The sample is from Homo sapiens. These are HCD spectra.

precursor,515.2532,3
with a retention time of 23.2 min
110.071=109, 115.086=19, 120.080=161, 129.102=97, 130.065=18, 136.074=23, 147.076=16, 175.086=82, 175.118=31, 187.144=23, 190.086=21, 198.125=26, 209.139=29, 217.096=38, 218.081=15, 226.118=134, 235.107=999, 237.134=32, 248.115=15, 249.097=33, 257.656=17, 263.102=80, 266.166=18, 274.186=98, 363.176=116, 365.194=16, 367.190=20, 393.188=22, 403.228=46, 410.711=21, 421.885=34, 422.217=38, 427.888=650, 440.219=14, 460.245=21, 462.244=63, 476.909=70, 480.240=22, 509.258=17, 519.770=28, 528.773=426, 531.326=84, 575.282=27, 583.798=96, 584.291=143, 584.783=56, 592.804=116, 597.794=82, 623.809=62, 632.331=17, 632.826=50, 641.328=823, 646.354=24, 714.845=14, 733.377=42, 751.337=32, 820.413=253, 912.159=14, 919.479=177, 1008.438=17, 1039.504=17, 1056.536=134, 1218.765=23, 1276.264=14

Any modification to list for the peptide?
No, nothing to report.

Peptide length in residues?
Peptide length = 13 residues.

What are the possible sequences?
1) DFPQHVSSDKEVR 99%

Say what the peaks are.
H immonium at 110.071; F immonium at 120.080; y1 at 175.118; int(PQ-28) at 198.125; int(HV-28) at 209.139; int(PQ) at 226.118; a2 at 235.107; int(HV) at 237.134; y4-17^2 at 257.656; b2 at 263.102; y4^2 at 266.166; y2 at 274.186; int(PQH) at 363.176; int(QHV) at 365.194; y6^2 at 367.190; y3 at 403.228; y7^2 at 410.711; y11^3 at 427.888; y8^2 at 460.245; int(PQHV) at 462.244; y12^3 at 476.909; y9-18^2 at 519.770; y9^2 at 528.773; y4 at 531.326; y10-18^2 at 583.798; y10-17^2 at 584.291; y10^2 at 592.804; y11-18^2 at 632.331; y11^2 at 641.328; y5 at 646.354; y6 at 733.377; y7 at 820.413; y8 at 919.479; y9-17 at 1039.504; y9 at 1056.536